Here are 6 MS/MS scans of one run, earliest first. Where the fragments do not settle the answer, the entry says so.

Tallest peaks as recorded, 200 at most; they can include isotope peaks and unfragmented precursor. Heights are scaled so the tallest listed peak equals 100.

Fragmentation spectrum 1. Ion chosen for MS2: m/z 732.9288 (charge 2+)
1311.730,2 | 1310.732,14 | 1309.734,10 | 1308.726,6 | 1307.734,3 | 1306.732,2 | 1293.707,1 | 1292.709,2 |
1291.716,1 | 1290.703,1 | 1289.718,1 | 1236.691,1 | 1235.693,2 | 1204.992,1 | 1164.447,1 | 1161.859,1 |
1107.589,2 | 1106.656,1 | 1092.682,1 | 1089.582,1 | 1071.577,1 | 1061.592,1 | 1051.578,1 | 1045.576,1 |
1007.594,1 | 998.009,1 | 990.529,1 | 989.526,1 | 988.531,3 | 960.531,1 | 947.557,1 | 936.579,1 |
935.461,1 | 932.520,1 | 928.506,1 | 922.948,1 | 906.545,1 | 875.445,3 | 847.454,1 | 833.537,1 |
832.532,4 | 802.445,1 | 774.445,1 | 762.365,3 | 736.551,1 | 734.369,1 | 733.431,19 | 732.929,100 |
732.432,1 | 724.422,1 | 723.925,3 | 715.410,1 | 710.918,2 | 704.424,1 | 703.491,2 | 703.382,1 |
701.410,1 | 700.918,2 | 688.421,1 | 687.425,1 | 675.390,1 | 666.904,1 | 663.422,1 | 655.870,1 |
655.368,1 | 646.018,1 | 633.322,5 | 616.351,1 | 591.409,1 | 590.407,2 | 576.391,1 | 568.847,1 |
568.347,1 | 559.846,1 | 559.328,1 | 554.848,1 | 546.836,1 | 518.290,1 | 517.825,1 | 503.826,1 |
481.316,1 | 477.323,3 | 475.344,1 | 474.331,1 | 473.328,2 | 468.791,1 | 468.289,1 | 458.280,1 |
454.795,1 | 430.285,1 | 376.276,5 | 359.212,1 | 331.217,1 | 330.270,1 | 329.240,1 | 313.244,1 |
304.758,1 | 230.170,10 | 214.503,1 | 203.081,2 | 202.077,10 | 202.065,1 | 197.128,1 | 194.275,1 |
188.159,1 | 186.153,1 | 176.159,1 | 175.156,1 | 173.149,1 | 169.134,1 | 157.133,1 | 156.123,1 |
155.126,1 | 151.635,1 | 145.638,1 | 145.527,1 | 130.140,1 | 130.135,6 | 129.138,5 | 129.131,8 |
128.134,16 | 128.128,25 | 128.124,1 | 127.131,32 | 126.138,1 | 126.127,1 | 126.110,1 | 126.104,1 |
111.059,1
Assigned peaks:
  376.276 y1 +K[TMT6plex]
  477.323 y2 +T
  590.407 y3 +L
  703.491 y4 +L
  832.532 y5 +E
  947.557 y6 +D
  1107.589 y7 +C[Carbamidomethyl]
  518.290 b2 +K[TMT6plex]C[Carbamidomethyl]
  633.322 b3 +D
  762.365 b4 +E
  875.445 b5 +L
  988.531 b6 +L
  1089.582 b7 +T
  1071.577 b7-H2O
  330.270 a1
  734.369 a4
  847.454 a5
  960.531 a6
  723.925 p-H2O^2+
  732.929 p^2+
  230.170 tag ion
  126.127 reporter
  127.131 reporter
  128.124 reporter
  128.128 reporter
  128.134 reporter
  129.131 reporter
  129.138 reporter
  130.135 reporter
  130.140 reporter
  591.409 y3 iso1
  724.422 p-H2O^2+ iso1
  733.431 p^2+ iso1
  833.537 y5 iso1
  989.526 b6 iso1
  990.529 b6 iso2
Match: K[TMT6plex]C[Carbamidomethyl]DELLTK[TMT6plex]
Estimated confidence: 0.85
Alternative assignments: [TMT6plex]-KC[Carbamidomethyl]DELLTK[TMT6plex] - 0.10
The fragments leave the site open.
Modified residues: a TMT 6/10/11-plex tag on K1, carbamidomethylation on C2 and a TMT 6/10/11-plex tag on K8
Calculated mass: 1463.8423 Da
Precursor mass error: +0.5 ppm
Intensity explained: 73%
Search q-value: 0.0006
Observed mass: 1463.843 Da

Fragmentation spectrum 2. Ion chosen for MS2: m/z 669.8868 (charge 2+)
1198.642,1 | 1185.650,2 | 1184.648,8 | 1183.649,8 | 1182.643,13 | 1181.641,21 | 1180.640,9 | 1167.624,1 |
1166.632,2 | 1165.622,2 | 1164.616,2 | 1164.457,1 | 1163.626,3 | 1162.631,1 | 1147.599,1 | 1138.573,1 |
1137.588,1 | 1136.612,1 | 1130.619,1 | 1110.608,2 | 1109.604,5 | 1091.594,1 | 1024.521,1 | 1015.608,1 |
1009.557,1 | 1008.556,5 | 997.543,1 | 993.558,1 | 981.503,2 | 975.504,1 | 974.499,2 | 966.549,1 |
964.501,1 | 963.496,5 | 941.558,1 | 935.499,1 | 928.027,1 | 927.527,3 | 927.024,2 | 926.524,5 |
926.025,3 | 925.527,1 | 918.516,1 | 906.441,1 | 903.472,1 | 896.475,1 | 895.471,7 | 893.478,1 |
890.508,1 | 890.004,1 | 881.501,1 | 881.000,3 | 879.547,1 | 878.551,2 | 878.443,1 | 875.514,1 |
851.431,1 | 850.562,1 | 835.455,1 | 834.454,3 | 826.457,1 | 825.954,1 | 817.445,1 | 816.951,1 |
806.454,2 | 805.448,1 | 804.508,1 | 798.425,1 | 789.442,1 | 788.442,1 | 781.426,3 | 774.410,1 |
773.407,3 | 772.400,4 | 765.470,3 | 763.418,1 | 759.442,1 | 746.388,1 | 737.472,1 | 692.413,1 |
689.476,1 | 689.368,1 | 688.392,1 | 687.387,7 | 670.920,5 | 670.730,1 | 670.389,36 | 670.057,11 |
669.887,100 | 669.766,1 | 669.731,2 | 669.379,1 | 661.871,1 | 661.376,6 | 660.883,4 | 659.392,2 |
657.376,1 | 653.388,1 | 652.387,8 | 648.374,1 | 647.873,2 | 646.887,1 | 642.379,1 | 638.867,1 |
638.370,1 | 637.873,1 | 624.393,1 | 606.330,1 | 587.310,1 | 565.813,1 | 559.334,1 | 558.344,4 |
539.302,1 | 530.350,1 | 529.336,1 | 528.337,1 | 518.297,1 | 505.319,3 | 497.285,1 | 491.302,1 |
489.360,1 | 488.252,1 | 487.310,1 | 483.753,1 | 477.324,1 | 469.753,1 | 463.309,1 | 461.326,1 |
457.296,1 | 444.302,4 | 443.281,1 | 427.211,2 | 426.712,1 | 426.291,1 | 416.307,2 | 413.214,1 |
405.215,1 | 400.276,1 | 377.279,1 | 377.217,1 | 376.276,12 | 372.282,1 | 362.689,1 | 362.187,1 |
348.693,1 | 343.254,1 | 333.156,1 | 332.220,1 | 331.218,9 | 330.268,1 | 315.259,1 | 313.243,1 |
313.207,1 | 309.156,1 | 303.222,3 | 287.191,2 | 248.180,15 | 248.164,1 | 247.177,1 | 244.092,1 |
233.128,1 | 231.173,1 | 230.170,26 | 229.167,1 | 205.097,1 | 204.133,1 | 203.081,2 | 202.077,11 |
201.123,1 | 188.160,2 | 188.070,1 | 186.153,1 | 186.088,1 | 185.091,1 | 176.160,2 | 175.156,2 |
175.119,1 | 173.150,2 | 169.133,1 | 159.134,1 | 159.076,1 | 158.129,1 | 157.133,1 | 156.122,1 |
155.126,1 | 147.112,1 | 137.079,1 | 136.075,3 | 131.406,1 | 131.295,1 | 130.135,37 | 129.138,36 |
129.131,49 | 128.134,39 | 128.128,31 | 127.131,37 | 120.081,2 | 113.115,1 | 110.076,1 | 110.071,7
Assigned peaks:
  376.276 y1 +K[TMT6plex]
  505.319 y2 +E
  652.387 y3 +F
  781.426 y4 +Q[Deamidated]
  895.471 y5 +N
  1008.556 y6 +L
  331.218 b1 +[TMT6plex]-T
  444.302 b2 +L
  558.344 b3 +N
  687.387 b4 +Q[Deamidated]
  834.454 b5 +F
  963.496 b6 +E
  487.310 y2-H2O
  763.418 y4-H2O
  878.443 y5-NH3
  426.291 b2-H2O
  303.222 a1
  416.307 a2
  530.350 a3
  659.392 a4
  935.499 a6
  660.883 p-H2O^2+
  661.376 p-NH3^2+
  669.887 p^2+
  120.081 Imm-F
  230.170 tag ion
  127.131 reporter
  128.128 reporter
  128.134 reporter
  129.131 reporter
  129.138 reporter
  130.135 reporter
  231.173 tag ion iso1
  332.220 b1 iso1
  377.279 y1 iso1
  653.388 y3 iso1
  670.389 p^2+ iso1
  688.392 b4 iso1
  835.455 b5 iso1
  896.475 y5 iso1
  964.501 b6 iso1
  1009.557 y6 iso1
Match: [TMT6plex]-TLNQ[Deamidated]FEK[TMT6plex]
Estimated confidence: 0.99
Alternative assignments: nothing close
Modified residues: a TMT 6/10/11-plex tag on the N-terminus, deamidation on Q4 and a TMT 6/10/11-plex tag on K7
Calculated mass: 1337.7597 Da
Precursor mass error: -0.5 ppm
Intensity explained: 65%
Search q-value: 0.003
Protein match: TIR domain-containing protein (SAMN05421785_101673, A0A1N7KR78)
Protein positions: 39-45
Observed mass: 1337.759 Da

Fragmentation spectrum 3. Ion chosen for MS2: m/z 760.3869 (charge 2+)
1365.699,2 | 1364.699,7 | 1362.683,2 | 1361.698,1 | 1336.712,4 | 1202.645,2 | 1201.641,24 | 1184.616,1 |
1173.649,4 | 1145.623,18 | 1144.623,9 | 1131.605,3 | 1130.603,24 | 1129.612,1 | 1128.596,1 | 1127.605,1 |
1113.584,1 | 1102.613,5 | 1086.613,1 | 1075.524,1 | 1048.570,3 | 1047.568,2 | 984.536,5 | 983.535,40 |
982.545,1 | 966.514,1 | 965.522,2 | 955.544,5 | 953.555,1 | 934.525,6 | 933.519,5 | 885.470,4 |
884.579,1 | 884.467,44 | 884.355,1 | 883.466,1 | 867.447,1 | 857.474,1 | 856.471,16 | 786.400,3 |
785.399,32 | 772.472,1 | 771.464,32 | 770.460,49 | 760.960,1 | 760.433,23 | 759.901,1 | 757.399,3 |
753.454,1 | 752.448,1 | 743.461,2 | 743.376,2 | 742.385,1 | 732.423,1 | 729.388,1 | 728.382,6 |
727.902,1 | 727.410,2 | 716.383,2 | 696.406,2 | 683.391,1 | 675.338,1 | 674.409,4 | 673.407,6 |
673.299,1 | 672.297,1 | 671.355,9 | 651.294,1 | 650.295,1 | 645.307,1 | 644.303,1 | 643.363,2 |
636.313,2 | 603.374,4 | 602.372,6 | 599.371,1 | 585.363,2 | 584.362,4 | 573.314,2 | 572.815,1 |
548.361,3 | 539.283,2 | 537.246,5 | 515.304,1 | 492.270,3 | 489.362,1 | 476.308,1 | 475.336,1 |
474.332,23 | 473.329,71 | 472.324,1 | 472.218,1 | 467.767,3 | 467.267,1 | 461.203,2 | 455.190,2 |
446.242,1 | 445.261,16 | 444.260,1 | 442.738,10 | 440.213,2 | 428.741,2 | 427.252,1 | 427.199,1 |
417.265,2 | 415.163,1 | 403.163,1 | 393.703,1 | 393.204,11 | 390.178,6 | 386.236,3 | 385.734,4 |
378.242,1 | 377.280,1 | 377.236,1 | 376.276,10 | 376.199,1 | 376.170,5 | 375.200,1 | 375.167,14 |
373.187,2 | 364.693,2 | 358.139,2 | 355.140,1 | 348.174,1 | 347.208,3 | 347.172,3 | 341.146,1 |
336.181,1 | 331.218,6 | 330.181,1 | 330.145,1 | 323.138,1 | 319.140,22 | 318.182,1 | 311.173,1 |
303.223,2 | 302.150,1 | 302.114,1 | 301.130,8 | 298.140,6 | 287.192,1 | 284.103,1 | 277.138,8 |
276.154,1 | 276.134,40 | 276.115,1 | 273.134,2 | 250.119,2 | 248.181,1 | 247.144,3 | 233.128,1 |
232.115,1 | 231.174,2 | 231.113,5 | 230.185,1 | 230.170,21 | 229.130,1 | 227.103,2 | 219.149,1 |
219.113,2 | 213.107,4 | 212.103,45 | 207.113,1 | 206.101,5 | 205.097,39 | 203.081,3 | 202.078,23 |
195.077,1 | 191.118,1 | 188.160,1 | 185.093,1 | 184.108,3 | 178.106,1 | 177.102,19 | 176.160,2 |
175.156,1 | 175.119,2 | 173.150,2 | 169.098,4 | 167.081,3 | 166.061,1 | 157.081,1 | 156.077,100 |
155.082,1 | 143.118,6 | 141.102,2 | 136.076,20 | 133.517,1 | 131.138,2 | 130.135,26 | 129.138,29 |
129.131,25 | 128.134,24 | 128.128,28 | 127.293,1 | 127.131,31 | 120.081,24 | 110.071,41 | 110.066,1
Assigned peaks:
  156.077 y1 +H
  319.140 y2 +Y
  390.178 y3 +A
  537.246 y4 +F
  636.313 y5 +V
  1075.524 y10
  331.218 b1 +[TMT6plex]-T
  445.261 b2 +N
  671.355 b4 +PE
  728.382 b5 +G
  785.399 b6 +G
  884.467 b7 +V
  983.535 b8 +V
  1130.603 b9 +F
  1201.641 b10 +A
  1364.699 b11 +Y
  301.130 y2-H2O
  427.252 b2-H2O
  867.447 b7-NH3
  965.522 b8-H2O
  966.514 b8-NH3
  1113.584 b9-NH3
  1184.616 b10-NH3
  303.223 a1
  417.265 a2
  643.363 a4
  757.399 a6
  856.471 a7
  955.544 a8
  1102.613 a9
  1173.649 a10
  1336.712 a11
  184.108 internal-NP-CO
  191.118 internal-FA-CO
  212.103 internal-NP
  219.113 internal-FA
  219.149 internal-VF-CO
  227.103 internal-PE
  247.144 internal-VF
  318.182 internal-VFA
  323.138 internal-NPE-H2O
  341.146 internal-NPE
  440.213 internal-PEGGV
  539.283 internal-PEGGVV
  110.071 Imm-H
  120.081 Imm-F
  136.076 Imm-Y
  230.170 tag ion
  127.131 reporter
  128.128 reporter
  128.134 reporter
  129.131 reporter
  129.138 reporter
  130.135 reporter
  131.138 reporter
  157.081 y1 iso1
  213.107 internal-NP iso1
  231.174 tag ion iso1
  729.388 b5 iso1
  786.400 b6 iso1
  857.474 a7 iso1
  885.470 b7 iso1
  984.536 b8 iso1
  1131.605 b9 iso1
  1202.645 b10 iso1
  1365.699 b11 iso1
Match: [TMT6plex]-TNPEGGVVFAYH
Estimated confidence: 0.99
Alternative assignments: nothing close
Modified residues: a TMT 6/10/11-plex tag on the N-terminus
Calculated mass: 1518.7670 Da
Precursor mass error: -5.1 ppm
Intensity explained: 55%
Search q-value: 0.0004
Protein match: Glucose-1-phosphate thymidylyltransferase (rfbA, A0A411DR41)
Protein positions: 124-135
Observed mass: 1518.759 Da

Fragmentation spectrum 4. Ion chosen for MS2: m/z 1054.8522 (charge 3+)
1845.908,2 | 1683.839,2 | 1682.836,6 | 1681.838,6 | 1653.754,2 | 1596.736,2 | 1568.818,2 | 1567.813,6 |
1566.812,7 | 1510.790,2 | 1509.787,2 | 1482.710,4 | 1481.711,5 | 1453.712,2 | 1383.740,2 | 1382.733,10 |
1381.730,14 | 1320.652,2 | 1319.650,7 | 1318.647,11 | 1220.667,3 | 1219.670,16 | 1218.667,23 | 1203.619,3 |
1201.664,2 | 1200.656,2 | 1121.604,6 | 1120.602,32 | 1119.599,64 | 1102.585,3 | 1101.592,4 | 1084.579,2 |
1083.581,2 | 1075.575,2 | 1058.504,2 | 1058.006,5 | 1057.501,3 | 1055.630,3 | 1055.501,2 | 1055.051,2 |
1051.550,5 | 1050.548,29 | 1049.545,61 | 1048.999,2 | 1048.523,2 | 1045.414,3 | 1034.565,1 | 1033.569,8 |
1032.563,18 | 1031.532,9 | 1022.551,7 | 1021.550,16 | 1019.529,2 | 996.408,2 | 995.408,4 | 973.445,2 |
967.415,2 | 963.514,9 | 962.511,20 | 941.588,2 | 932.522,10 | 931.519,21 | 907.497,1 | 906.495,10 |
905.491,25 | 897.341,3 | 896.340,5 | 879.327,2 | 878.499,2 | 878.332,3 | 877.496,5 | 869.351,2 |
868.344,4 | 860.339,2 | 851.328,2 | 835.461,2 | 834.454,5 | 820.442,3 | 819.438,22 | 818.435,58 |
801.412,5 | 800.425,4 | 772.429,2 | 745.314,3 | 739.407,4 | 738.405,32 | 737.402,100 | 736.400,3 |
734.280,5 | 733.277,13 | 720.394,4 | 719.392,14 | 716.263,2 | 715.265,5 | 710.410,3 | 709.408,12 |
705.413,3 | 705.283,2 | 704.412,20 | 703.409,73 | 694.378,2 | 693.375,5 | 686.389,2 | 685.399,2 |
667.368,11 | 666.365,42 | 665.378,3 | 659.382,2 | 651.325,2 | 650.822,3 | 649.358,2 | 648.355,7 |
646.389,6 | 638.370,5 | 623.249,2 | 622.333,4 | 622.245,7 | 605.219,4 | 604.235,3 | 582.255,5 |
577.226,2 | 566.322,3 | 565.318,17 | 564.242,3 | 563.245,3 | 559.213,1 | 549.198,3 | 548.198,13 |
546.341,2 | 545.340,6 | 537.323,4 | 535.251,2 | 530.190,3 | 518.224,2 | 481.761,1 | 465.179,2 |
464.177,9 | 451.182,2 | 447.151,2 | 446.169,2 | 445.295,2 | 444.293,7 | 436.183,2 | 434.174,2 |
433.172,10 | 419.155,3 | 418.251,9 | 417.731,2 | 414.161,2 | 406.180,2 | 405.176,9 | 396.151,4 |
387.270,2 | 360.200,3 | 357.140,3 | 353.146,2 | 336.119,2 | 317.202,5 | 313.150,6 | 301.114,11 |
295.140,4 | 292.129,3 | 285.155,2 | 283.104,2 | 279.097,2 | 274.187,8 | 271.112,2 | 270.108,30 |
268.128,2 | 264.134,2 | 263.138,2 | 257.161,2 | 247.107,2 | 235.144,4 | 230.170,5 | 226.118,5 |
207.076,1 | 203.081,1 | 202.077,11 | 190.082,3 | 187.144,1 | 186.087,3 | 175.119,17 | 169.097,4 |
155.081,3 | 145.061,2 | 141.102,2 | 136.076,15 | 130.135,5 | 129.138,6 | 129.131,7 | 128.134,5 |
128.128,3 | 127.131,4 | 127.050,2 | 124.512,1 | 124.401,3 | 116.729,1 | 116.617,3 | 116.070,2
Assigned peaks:
  175.119 y1 +R
  274.187 y2 +V
  387.270 y3 +I
  444.293 y4 +G
  545.340 y5 +T
  646.389 y6 +T
  703.409 y7 +G
  818.435 y8 +N[Deamidated]
  931.519 y9 +L
  1032.563 y10 +T
  1119.599 y11 +S
  1218.667 y12 +V
  1381.730 y13 +Y
  1509.787 y14 +Q
  1566.812 y15 +G
  1681.838 y16 +N[Deamidated]
  1057.501 y20^2+
  317.202 b1 +[TMT6plex]-S
  418.251 b2 +T
  565.318 b3 +F
  666.365 b4 +T
  737.402 b5 +A
  834.454 b6 +P
  905.491 b7 +A
  962.511 b8 +G
  1049.545 b9 +S
  1203.619 b11 +PG
  1318.647 b12 +D
  1481.711 b13 +Y
  1596.736 b14 +N[Deamidated]
  1653.754 b15 +G
  257.161 y2-NH3
  685.399 y7-H2O
  800.425 y8-H2O
  801.412 y8-NH3
  1101.592 y11-H2O
  1200.656 y12-H2O
  1048.999 y20-NH3^2+
  648.355 b4-H2O
  719.392 b5-H2O
  1031.532 b9-H2O
  537.323 a3
  638.370 a4
  709.408 a5
  877.496 a7
  1021.550 a9
  1453.712 a13
  127.050 internal-GS-H2O
  141.102 internal-AP-CO
  145.061 internal-GS
  155.081 internal-PG
  169.097 internal-AP
  186.087 internal-GQ
  226.118 internal-PAG
  235.144 internal-YV-CO
  263.138 internal-YV
  264.134 internal-QY-CO
  270.108 internal-PGD
  279.097 internal-DY
  292.129 internal-QY
  301.114 internal-N[Deamidated]GQ
  313.150 internal-PAGS
  336.119 internal-GDY
  357.140 internal-SPGD
  433.172 internal-PGDY
  464.177 internal-YN[Deamidated]GQ
  548.198 internal-PGDYN[Deamidated]
  605.219 internal-PGDYN[Deamidated]G
  136.076 Imm-Y
  230.170 tag ion
  127.131 reporter
  128.128 reporter
  128.134 reporter
  129.131 reporter
  129.138 reporter
  130.135 reporter
  271.112 internal-PGD iso1
  434.174 internal-PGDY iso1
  445.295 y4 iso1
  465.179 internal-YN[Deamidated]GQ iso1
  546.341 y5 iso1
  549.198 internal-PGDYN[Deamidated] iso1
  566.322 b3 iso1
  649.358 b4-H2O iso1
  667.368 b4 iso1
  704.412 y7 iso1
  705.413 y7 iso2
  710.410 a5 iso1
  720.394 b5-H2O iso1
  738.405 b5 iso1
  739.407 b5 iso2
  819.438 y8 iso1
  820.442 y8 iso2
  835.461 b6 iso1
  878.499 a7 iso1
  906.495 b7 iso1
  907.497 b7 iso2
  932.522 y9 iso1
  963.514 b8 iso1
  1022.551 a9 iso1
  1033.569 y10 iso1
  1034.565 y10 iso2
  1050.548 b9 iso1
  1051.550 b9 iso2
  1058.006 y20^2+ iso1
  1058.504 y20^2+ iso2
  1120.602 y11 iso1
  1121.604 y11 iso2
  1201.664 y12-H2O iso1
  1219.670 y12 iso1
  1220.667 y12 iso2
  1319.650 b12 iso1
  1320.652 b12 iso2
  1382.733 y13 iso1
  1383.740 y13 iso2
  1482.710 b13 iso1
  1510.790 y14 iso1
  1567.813 y15 iso1
  1568.818 y15 iso2
  1682.836 y16 iso1
  1683.839 y16 iso2
Match: [TMT6plex]-STFTAPAGSPGDYN[Deamidated]GQYVSTLN[Deamidated]GTTGIVR
Estimated confidence: 0.99
Alternative assignments: nothing close
Modified residues: a TMT 6/10/11-plex tag on the N-terminus, deamidation on N14 and deamidation on N22
Calculated mass: 3161.5356 Da
Precursor mass error: -0.3 ppm
Intensity explained: 85%
Protein match: TonB-dependent receptor (EU348_22185, A0A411DTJ3)
Protein positions: 381-409
Observed mass: 3161.535 Da

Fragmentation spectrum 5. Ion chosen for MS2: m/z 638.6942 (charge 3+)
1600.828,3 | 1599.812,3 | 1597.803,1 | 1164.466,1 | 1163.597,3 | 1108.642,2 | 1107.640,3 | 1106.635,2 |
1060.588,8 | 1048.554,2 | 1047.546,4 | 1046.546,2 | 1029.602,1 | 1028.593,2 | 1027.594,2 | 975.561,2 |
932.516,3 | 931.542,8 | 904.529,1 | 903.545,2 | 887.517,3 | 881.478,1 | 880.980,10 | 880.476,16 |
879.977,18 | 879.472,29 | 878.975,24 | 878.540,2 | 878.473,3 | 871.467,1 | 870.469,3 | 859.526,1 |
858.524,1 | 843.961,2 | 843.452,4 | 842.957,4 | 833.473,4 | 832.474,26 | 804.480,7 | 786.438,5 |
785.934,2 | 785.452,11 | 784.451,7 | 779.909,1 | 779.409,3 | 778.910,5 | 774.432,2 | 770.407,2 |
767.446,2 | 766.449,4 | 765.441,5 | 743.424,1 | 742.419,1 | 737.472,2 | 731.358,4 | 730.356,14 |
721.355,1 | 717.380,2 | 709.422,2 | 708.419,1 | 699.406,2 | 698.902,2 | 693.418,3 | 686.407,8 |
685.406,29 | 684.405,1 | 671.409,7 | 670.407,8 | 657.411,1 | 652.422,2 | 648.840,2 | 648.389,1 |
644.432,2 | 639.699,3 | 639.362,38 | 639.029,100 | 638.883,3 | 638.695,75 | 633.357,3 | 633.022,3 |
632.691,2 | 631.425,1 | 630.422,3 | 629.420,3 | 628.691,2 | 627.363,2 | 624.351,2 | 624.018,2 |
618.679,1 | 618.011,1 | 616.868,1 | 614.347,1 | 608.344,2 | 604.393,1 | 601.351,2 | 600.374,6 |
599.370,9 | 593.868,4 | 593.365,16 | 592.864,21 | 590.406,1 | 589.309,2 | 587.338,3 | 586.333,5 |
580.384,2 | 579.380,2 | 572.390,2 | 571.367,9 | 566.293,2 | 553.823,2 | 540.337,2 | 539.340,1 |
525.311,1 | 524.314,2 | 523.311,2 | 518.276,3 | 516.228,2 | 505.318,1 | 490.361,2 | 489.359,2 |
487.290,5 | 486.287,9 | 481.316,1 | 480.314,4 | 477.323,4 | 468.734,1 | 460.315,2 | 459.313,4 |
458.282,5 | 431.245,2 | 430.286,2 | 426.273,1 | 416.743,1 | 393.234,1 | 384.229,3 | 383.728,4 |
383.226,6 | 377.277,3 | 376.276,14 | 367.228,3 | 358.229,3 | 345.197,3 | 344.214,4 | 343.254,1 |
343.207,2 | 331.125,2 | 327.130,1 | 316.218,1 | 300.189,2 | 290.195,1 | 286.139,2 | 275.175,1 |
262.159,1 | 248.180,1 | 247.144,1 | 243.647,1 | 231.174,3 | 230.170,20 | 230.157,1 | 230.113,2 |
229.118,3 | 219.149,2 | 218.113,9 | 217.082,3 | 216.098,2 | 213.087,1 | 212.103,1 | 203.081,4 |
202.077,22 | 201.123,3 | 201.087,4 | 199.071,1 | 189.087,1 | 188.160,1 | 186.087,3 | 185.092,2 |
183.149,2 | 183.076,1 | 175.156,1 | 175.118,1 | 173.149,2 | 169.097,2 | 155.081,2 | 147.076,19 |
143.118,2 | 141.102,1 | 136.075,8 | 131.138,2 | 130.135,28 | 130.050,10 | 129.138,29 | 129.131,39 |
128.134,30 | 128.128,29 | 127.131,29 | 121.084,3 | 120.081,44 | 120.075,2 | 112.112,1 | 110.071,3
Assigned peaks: -
Match: unassigned
Observed mass: 1913.061 Da

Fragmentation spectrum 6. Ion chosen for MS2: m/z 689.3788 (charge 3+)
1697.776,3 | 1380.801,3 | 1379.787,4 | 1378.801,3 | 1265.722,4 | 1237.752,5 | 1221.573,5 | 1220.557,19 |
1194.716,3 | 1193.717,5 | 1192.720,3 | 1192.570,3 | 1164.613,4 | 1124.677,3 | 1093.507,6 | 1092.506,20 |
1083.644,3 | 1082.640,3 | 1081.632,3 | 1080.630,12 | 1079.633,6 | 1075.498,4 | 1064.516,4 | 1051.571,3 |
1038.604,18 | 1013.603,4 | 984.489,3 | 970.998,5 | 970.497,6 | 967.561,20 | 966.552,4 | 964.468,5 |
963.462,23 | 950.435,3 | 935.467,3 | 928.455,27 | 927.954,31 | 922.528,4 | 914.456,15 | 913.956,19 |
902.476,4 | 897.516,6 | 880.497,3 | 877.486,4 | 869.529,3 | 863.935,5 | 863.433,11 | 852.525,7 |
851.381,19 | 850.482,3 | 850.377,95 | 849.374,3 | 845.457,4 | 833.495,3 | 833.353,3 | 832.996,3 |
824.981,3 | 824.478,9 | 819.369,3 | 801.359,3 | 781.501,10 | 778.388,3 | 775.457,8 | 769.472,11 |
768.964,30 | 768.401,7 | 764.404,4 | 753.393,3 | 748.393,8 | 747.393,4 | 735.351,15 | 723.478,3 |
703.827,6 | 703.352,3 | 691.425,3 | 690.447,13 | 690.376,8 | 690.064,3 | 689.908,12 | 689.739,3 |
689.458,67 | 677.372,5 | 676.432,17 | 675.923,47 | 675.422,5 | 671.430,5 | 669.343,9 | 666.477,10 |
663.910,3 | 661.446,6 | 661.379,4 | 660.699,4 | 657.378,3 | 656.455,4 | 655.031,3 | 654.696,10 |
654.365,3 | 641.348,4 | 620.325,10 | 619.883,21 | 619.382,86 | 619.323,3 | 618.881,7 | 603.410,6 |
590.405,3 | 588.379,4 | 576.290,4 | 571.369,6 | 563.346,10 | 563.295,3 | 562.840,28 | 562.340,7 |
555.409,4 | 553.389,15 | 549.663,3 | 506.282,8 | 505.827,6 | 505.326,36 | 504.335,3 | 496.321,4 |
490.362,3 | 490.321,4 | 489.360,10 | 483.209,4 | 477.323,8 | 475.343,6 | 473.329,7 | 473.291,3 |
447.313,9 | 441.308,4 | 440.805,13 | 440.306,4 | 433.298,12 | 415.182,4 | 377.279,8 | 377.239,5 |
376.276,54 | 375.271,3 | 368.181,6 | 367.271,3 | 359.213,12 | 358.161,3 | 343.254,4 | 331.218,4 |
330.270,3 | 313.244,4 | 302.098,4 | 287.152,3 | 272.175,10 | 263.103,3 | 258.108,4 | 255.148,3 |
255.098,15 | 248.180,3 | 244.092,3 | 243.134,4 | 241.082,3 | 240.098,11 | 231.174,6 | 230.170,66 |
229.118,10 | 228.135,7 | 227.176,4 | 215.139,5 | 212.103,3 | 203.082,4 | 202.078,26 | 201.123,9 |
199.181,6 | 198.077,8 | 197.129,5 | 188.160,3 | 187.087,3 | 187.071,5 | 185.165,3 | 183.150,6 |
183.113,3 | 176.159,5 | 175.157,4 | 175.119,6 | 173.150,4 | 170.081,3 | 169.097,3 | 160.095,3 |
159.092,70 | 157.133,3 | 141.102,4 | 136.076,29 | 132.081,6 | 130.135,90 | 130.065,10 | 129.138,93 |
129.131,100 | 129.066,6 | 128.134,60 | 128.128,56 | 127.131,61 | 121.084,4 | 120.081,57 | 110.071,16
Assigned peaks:
  376.276 y1 +K[TMT6plex]
  433.298 y2 +G
  562.340 y3 +E
  677.372 y4 +D
  845.457 y6 +PA
  902.476 y7 +G
  377.239 b1 +[TMT6plex]-F
  775.457 b5
  922.528 b6 +F
  1051.571 b7 +E
  120.081 Imm-F
  230.170 tag ion
  127.131 reporter
  128.128 reporter
  128.134 reporter
  129.131 reporter
  129.138 reporter
  130.135 reporter
  121.084 Imm-F iso1
  231.174 tag ion iso1
  377.279 y1 iso1
Match: [TMT6plex]-FADIVFEIGPADEGK[TMT6plex]
Estimated confidence: 0.45
Alternative assignments: [TMT6plex]-FADIVFELGPADEGK[TMT6plex] - 0.45
Mass alone cannot separate the I and L versions.
Observed mass: 2065.115 Da

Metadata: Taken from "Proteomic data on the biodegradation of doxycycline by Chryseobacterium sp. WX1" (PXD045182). Species: Chryseobacterium sp. P567. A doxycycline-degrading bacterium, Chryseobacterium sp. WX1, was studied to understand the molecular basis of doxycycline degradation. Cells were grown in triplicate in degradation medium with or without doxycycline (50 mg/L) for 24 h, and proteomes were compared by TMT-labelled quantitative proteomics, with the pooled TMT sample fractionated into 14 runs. Recorded for this sample: strain: WX1; material: cells; time: 24 h; medium: doxycycline degradation medium. Protease for the digest: trypsin. MS/MS on Orbitrap Exploris 480, fragmentation by HCD.